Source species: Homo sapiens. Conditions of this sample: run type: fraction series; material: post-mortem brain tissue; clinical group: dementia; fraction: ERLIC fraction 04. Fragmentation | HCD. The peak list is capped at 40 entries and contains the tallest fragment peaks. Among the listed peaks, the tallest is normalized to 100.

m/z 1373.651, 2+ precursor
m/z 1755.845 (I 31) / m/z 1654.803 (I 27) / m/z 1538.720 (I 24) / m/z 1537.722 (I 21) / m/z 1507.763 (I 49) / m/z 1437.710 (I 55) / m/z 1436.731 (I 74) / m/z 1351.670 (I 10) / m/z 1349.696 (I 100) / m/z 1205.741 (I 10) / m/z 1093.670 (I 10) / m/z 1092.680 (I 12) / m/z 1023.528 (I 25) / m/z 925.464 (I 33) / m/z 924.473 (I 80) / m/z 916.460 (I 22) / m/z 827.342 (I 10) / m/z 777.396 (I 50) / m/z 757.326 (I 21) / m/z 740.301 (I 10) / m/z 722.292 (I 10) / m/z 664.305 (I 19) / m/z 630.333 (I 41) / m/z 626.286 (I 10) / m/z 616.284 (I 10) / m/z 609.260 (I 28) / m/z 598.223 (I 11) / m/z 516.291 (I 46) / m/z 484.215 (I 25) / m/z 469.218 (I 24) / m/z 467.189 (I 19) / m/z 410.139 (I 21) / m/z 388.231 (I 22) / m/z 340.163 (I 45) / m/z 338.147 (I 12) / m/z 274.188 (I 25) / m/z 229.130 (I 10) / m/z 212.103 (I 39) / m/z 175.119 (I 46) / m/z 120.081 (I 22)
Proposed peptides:
1. AASGPNQMSFTFASPTQVFFNGANVR - very high, 99%
Mods: none
Chemical formula: C122H180N34O37S
Calculated mass: 2745.2969 Da
Explained intensity: 64%
Cleavages seen: 13 of 25
Taxon: Homo sapiens
Measured neutral mass: 2745.287 Da
Residues the ladder does not order: A1-Q7, S9-F12, P15-Q17, G22-A23
Peaks accounted for: imm F at 120.081 | y1 at 175.119 | b3-H2O at 212.103 | y2 at 274.188 | PNQ internal at 340.163 | y3 at 388.231 | y5 at 516.291 | b7-NH3 at 609.260 | b7 at 626.286 | y6 at 630.333 | b8-NH3 at 740.301 | b8 at 757.326 | y7 at 777.396 | b9-NH3 at 827.342 | y8 at 924.473 | y9 at 1023.528 | y12 at 1349.696 | y13 at 1436.731 | y14 at 1507.763